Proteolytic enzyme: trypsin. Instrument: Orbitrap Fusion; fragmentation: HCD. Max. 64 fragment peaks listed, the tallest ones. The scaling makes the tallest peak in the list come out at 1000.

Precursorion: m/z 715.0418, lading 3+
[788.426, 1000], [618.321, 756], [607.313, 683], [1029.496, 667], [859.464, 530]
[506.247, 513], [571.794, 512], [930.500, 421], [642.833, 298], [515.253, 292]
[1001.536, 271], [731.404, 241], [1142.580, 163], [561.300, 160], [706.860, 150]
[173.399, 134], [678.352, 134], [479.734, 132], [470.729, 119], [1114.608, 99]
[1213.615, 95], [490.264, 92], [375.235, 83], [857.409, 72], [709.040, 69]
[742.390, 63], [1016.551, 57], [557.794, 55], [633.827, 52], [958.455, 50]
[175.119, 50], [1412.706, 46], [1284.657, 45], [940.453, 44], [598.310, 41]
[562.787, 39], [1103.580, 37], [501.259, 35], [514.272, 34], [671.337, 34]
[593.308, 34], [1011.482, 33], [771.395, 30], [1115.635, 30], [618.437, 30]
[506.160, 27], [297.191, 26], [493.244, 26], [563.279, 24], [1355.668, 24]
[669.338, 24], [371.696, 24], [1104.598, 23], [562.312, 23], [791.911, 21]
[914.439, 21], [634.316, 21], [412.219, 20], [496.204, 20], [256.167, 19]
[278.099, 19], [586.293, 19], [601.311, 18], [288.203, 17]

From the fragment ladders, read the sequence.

Precursor (3+) at m/z 715.0418: neutral mass 2142.104 Da.

The y series goes from the C-terminus, and its starting value is water plus a proton (19.018):
y1 175.119: +156.101 = R
y2 288.203: +113.084 = L/I
y3 375.235: +87.032 = S
y4 490.264: +115.029 = D
y5 561.300: +71.036 = A
y6 618.321: +57.021 = G
y7 731.404: +113.083 = L/I
y8 788.426: +57.022 = G
y9 859.464: +71.038 = A
y10 930.500: +71.036 = A
y11 1001.536: +71.036 = A
Whole peptide (MH+) minus the last y ion: 1141.57 = a gap (residues unknown)

Here is the b series, read from the N-terminus and starting from a proton (1.007):
b? 514.272: +513.265 = a gap (residues unknown)
b? 742.390: +228.118 = a gap that could be D + L/I, or E + V
b? 857.409: +115.019 = D
b? 958.455: +101.046 = T
b? 1029.496: +71.041 = A
b? 1142.580: +113.084 = L/I
b? 1213.615: +71.035 = A
b? 1284.657: +71.042 = A
b? 1412.706: +128.049 = a gap that could be Q, or A + G

Partial sequence: [gap 513.265][gap 228.118]DTALAAAGLGADSLR. L stands for leucine or isoleucine, which have the same mass.

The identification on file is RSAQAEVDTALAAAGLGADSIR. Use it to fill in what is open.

RSAQA accounts for the 513.265 gap (calc. 513.266).
EV accounts for the 228.118 gap (calc. 228.111).
The whole peptide comes to 2142.103 Da, against 2142.104 measured.

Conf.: 99%
Peak assignments: 175.119 y1, 256.167 internal ALA, 288.203 y2, 371.696 b7++, 375.235 y3, 470.729 b9-H2O++, 479.734 b9++, 490.264 y4, 506.247 b10-H2O++, 514.272 b5, 515.253 b10++, 561.300 y5, 562.787 b11-H2O++, 563.279 b11-NH3++, 571.794 b11++, 598.310 b12-H2O++, 607.313 b12++, 618.321 y6, 633.827 b13-H2O++, 634.316 b13-NH3++, 642.833 b13++, 669.338 b14-H2O++, 678.352 b14++, 706.860 b15++, 709.040 p-H2O+++, 731.404 y7, 742.390 b7, 771.395 y8-NH3, 788.426 y8, 791.911 b17++, 857.409 b8, 859.464 y9, 930.500 y10, 940.453 b9-H2O, 958.455 b9, 1001.536 y11, 1011.482 b10-H2O, 1029.496 b10, 1142.580 b11, 1213.615 b12, 1284.657 b13, 1412.706 b15